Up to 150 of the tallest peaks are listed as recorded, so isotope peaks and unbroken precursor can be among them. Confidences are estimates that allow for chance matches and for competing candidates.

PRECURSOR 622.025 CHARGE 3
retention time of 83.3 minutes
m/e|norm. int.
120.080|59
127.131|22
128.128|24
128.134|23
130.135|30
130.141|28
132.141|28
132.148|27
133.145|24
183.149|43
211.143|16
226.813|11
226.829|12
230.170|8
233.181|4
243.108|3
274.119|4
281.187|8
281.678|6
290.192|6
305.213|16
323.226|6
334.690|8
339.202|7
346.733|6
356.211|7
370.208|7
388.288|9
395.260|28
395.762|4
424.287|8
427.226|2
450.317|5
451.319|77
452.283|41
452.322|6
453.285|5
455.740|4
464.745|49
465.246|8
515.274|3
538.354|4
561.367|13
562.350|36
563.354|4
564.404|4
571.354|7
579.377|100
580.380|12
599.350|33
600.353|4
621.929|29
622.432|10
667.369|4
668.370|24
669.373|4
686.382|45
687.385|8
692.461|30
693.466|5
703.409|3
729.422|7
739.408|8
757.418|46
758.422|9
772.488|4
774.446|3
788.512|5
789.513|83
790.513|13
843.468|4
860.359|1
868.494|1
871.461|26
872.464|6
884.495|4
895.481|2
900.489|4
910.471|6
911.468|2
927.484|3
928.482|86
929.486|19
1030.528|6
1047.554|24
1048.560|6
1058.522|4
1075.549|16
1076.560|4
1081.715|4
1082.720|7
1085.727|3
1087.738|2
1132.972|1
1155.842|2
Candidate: [+304.2071]-FFSANGFPIQK[+304.2071]
Estimated confidence: 0.99
Mods: a TMTpro tag on the N-terminus and a TMTpro tag on K11
Calculated monoisotopic mass: 1863.0540 Da
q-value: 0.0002
Source protein: Glutamine--fructose-6-phosphate aminotransferase [isomerizing] (glmS, Q6MHW0)
Protein positions: 221-231
Measured neutral mass: 1863.053 Da
Ion assignments:
451.319: y1 +K[+304.2071]
579.377: y2 +Q
290.192: y2^2
692.461: y3 +I
346.733: y3^2
789.513: y4 +P
395.260: y4^2
452.283: b1 +[+304.2071]-F
599.350: b2 +F
686.382: b3 +S
757.418: b4 +A
871.461: b5 +N
928.482: b6 +G
1075.549: b7 +F
561.367: y2-18
562.350: y2-17
281.678: y2-17^2
772.488: y4-17
668.370: b3-18
739.408: b4-18
910.471: b6-18
1058.522: b7-17
424.287: a1
571.354: a2
729.422: a4
843.468: a5
900.489: a6
1047.554: a7
183.149: internal-PI-28
211.143: internal-PI
243.108: internal-ANG
339.202: internal-PIQ
120.080: F immonium
305.213: tag ion
127.131: tag reporter
128.128: tag reporter
128.134: tag reporter
130.135: tag reporter
130.141: tag reporter
132.141: tag reporter
132.148: tag reporter
133.145: tag reporter
395.762: y4^2 13C
452.322: y1 13C
453.285: b1 13C
563.354: y2-17 13C
580.380: y2 13C
600.353: b2 13C
669.373: b3-18 13C
687.385: b3 13C
693.466: y3 13C
758.422: b4 13C
790.513: y4 13C
872.464: b5 13C
911.468: b6-18 13C
929.486: b6 13C
1048.560: a7 13C
1076.560: b7 13C

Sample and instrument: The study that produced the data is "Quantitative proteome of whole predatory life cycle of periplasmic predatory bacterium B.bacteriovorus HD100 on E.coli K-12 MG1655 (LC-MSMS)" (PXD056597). The sample originates from Bdellovibrio bacteriovorus HD100. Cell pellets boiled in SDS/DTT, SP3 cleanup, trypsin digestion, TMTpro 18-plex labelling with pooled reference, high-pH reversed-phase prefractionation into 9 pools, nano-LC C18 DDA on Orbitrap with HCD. Sample conditions: strain: HD100 and K-12 MG1655; material: cell pellet; genotype: wild type; medium: Ca/HEPES buffer. Protease for the digest: trypsin. Instrument of acquisition: Orbitrap Fusion Lumos.